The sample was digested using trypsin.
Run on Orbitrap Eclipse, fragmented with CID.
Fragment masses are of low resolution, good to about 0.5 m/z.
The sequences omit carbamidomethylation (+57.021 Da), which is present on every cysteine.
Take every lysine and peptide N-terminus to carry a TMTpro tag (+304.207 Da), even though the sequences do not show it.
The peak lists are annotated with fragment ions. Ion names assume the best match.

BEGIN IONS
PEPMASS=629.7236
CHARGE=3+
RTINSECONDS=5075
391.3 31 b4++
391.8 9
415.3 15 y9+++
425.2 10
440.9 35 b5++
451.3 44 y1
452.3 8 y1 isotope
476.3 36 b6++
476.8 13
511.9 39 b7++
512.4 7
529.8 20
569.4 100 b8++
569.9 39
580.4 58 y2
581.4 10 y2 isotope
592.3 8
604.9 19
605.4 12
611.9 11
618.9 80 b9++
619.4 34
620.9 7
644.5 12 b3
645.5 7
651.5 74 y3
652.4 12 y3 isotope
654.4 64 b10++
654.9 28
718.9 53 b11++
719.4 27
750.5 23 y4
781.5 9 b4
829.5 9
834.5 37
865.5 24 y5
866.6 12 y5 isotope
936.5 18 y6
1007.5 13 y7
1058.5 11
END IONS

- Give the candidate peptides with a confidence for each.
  {"LLIHVAADVAEK": "99%"}